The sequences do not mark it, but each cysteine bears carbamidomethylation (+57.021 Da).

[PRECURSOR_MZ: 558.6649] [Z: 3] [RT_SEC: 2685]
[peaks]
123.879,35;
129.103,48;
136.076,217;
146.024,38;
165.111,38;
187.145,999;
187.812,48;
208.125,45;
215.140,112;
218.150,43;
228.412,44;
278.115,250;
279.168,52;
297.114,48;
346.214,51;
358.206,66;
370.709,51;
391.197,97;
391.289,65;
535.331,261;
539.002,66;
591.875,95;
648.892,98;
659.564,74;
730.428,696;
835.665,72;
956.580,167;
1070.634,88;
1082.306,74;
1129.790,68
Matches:
* TLYNLIVIRNQQAK, 0.99
Mass error: +6.2 ppm | Explained intensity: 74% | Backbone bonds with an ion: 7 of 13 | Protein: Melanoregulin (MREG, Q8N565) | Location: 69-82 | Stretches of unproven order: T1-L2, V7-Q11, A13-K14
Peak labels:
| m/z | ion |
|---|---|
| 129.103 | y1-H2O |
| 136.076 | imm. Y |
| 187.145 | a2 |
| 215.140 | b2 |
| 218.150 | y2 |
| 278.115 | internal-YN |
| 346.214 | y3 |
| 535.331 | y9++ |
| 591.875 | y10++ |
| 648.892 | y11++ |
| 730.428 | y12++ |
| 956.580 | y8 |

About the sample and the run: The sample was taken from Homo sapiens. Peptides were generated by digestion with trypsin. These are HCD spectra.